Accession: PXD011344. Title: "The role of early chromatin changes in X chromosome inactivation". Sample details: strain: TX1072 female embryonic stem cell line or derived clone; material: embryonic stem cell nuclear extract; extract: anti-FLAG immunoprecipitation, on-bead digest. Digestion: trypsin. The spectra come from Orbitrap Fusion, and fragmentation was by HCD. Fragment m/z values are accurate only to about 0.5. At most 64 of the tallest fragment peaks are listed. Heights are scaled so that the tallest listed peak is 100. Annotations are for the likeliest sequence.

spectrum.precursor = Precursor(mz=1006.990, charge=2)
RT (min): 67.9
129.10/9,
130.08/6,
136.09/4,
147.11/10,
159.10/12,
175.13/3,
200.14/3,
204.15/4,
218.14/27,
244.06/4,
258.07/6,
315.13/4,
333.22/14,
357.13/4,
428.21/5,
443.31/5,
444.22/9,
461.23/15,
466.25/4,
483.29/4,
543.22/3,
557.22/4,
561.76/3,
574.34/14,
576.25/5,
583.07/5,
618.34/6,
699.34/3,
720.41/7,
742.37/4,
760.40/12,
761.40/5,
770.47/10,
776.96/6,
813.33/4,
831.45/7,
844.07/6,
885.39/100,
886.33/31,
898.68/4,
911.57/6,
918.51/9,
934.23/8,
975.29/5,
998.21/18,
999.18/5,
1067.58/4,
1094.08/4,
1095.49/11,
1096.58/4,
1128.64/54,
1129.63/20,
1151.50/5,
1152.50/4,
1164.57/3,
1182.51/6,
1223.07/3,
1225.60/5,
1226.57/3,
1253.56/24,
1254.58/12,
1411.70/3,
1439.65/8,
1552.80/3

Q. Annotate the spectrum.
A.
* 129.10 = y1-H2O
* 147.11 = y1
* 159.10 = immonium W
* 200.14 = y2-H2O
* 218.14 = y2
* 315.13 = y3-H2O
* 333.22 = y3
* 443.31 = y4-H2O
* 444.22 = y4-NH3
* 461.23 = y4
* 466.25 = b3-NH3
* 483.29 = b3
* 557.22 = y5-NH3
* 574.34 = y5
* 699.34 = b5
* 760.40 = y6
* 761.40 = y6 M+1
* 770.47 = b6
* 831.45 = y7
* 844.07 = y15²⁺
* 885.39 = b7
* 886.33 = b7 M+1
* 918.51 = y8
* 934.23 = b16²⁺
* 998.21 = precursor-H2O²⁺
* 1067.58 = a9
* 1095.49 = b9
* 1096.58 = b9 M+1
* 1128.64 = y10
* 1129.63 = y10 M+1
* 1164.57 = b10-H2O
* 1182.51 = b10
* 1253.56 = b11
* 1254.58 = b11 M+1
* 1411.70 = a12
* 1439.65 = b12
* 1552.80 = b13

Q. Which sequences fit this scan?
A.
- YYRESADPLSAWLQDAK	99%

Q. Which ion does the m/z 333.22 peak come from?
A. m/z 333.22 corresponds to y3, i.e. the last 3 residues (DAK), charge 1+.

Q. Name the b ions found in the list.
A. b3, b5, b6, b7, b9, b10, b11, b12, b13 and b16.